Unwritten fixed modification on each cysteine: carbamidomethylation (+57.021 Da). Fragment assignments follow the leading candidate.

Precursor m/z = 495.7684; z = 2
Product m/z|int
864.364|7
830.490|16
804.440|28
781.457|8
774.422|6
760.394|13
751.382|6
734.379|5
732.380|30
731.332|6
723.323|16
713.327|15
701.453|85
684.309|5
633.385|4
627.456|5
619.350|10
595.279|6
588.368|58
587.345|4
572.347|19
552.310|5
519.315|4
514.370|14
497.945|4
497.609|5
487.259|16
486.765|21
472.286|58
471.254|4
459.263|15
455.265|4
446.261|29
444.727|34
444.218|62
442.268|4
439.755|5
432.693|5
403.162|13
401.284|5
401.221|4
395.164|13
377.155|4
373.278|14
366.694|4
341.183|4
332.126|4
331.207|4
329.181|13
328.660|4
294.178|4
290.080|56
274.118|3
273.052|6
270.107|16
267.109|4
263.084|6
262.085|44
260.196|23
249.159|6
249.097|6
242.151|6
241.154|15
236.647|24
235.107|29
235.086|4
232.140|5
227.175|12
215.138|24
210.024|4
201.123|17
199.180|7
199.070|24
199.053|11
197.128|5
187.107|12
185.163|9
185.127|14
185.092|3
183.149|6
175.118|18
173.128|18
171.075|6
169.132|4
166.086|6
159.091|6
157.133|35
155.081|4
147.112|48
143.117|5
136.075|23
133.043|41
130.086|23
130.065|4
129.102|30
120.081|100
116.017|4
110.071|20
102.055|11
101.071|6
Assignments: y1 +K at 147.112; y2 +L at 260.196; y3 +L at 373.278; y5 +SQ at 588.368; y6 +L at 701.453; y7 +E at 830.490; b2 +CE at 290.080; b3 +L at 403.162; b6 +SQL at 731.332; y1-H2O at 129.102; y1-NH3 at 130.086; b6-H2O at 713.327; a1 at 133.043; a2 at 262.085; parent-H2O++ at 486.765; parent-NH3++ at 487.259; internal LSQ at 329.181; imm. Q at 101.071; imm. E at 102.055
Rank 1: CELSQLLK (99%)
Chemical formula: C42H75N11O14S; Theoretical neutral mass: 989.5216 Da; Intensity explained: 35%; Precursor neutral mass: 989.522 Da; Order not fixed by the main ion series: S4-Q5

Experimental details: Organism: Homo sapiens. The enzyme used for digestion was trypsin. Fragmentation: HCD; instrument: Q Exactive.